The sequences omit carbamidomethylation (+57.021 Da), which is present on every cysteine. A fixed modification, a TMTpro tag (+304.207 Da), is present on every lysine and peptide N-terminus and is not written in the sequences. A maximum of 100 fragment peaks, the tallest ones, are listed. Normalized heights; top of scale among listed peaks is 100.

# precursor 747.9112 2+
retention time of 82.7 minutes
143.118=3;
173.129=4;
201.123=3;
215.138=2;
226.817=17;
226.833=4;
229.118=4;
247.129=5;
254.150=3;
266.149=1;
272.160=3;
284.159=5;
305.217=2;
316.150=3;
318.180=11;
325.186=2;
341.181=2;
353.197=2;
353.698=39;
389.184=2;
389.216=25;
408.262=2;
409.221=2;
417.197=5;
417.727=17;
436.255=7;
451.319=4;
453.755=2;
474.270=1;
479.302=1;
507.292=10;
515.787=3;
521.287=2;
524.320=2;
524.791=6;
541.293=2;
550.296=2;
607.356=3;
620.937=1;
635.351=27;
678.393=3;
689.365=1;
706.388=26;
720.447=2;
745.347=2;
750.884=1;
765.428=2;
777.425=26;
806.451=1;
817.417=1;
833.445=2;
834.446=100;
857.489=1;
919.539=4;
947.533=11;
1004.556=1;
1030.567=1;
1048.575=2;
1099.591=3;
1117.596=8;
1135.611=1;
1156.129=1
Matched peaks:
247.129,y2 +DL
436.255,b1 +M
507.292,b2 +A
635.351,b3 +Q
706.388,b4 +A
777.425,b5 +A
834.446,b6 +G
947.533,b7 +I
1048.575,b8 +T
1135.611,b9 +S
229.118,y2-H2O
689.365,b4-NH3
817.417,b6-NH3
1030.567,b8-H2O
1117.596,b9-H2O
408.262,a1
479.302,a2
607.356,a3
678.393,a4
806.451,a6
919.539,a7
173.129,int SI-CO
201.123,int SI
215.138,int IT
254.150,int GIT-H2O
272.160,int GIT
316.150,int SID
417.197,int TSID
305.217,intact tag
Proposed peptide: MAQAAGITSIDL (confidence 99%)
Formula: C58[13C]7H112N14[15N]2O21S; Calculated monoisotopic mass: 1493.8084 Da; Error: -0.4 ppm; Bonds covered: 10 of 11; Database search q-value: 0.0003; From protein: Putative TPR domain protein (Bd0123, Q6MRG2); Residues: 229-240; Taxon: Bdellovibrio bacteriovorus; Measured neutral mass: 1493.808 Da

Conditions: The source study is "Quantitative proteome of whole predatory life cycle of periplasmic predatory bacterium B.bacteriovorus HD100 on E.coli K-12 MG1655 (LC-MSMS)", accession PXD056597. Species sampled: Bdellovibrio bacteriovorus HD100. Sample details: strain: HD100 and K-12 MG1655; material: cell pellet; genotype: wild type; medium: Ca/HEPES buffer. Protein cleavage by trypsin. Source instrument: Orbitrap Fusion Lumos.